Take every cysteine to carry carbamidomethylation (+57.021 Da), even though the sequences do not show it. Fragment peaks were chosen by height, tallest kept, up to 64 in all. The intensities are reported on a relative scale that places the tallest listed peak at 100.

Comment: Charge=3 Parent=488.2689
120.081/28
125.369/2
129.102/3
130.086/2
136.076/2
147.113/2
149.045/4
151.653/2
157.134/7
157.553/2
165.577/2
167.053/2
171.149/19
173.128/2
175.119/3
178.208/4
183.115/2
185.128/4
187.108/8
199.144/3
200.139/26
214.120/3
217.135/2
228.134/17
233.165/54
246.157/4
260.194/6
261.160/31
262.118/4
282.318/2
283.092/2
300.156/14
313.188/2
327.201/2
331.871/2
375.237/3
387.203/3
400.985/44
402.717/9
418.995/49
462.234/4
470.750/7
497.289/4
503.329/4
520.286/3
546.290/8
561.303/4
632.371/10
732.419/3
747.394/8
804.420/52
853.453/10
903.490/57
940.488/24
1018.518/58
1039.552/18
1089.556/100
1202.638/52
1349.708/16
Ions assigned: [(175.119, "y1 +R"), (375.237, "y3 +SL"), (503.329, "y4 +K"), (632.371, "y5 +E"), (747.394, "y6 +D"), (804.420, "y7 +G"), (402.717, "y7(2+)"), (903.490, "y8 +V"), (1018.518, "y9 +D"), (1089.556, "y10 +A"), (1202.638, "y11 +I"), (1349.708, "y12 +F"), (261.160, "b2 +IF"), (233.165, "a2"), (157.134, "int(IA-CO)"), (185.128, "int(IA)"), (300.156, "int(IAD)"), (120.081, "immonium F")]
Proposed peptide: IFIADVGDEKSLR (secure, 99%)
Modifications: none
Theoretical neutral mass: 1461.7827 Da
Mass error: +1.5 ppm
Intensity explained: 62%
Cleavages seen: 11 of 12
Source protein: Saccharopine dehydrogenase-like oxidoreductase (LOC113496382, A0A7E5VSQ4)
Position in protein: 65-77
Taxon: Trichoplusia ni
Residues whose order the peaks leave open: S11-L12

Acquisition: The study's record names Spodoptera frugiperda and Trichoplusia ni. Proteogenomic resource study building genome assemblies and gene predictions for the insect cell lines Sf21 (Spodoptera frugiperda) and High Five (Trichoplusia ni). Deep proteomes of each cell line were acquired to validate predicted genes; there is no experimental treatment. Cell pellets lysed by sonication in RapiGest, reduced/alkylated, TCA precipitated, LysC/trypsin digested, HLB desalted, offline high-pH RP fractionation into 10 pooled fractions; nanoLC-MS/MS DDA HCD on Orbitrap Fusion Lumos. Cleavage enzyme: trypsin. The peak lists were processed by MaxQuant, which moves fragments of known charge to their 1+ m/z.